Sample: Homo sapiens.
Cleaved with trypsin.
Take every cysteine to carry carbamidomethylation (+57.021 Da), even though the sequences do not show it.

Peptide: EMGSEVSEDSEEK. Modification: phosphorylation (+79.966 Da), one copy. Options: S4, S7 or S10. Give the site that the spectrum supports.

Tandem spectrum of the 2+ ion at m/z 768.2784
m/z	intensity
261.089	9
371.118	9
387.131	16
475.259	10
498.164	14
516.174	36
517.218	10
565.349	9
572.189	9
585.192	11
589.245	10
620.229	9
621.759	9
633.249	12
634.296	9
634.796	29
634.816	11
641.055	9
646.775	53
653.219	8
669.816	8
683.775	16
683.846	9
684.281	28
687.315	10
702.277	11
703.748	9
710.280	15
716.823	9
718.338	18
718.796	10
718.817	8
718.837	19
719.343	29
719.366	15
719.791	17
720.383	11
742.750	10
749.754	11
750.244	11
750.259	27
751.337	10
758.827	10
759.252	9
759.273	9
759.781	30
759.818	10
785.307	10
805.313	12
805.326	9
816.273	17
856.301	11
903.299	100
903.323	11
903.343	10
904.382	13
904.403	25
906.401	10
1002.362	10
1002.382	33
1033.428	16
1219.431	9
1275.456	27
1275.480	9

The modification must be on S10, not on S7, to fit y4 at 572.189 and y6 at 816.273. Fits S10, not S4: b6 at 633.249, y6 at 816.273 and y7 at 903.299. S10 is the site: EMGSEVSEDS[Phospho]EEK.

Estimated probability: 99%
Labelled peaks:
261.089 b2
387.131 b4-H2O
516.174 b5-H2O
517.218 y9-H3PO4(2+)
572.189 y4
589.245 y5-H3PO4
633.249 b6
702.277 b7-H2O
703.748 y12(2+)
759.273 prec-H2O(2+)
805.326 y7-H3PO4
816.273 y6
903.299 y7
904.382 y8-H3PO4
1002.362 y8
1033.428 y9-H3PO4
1275.456 y11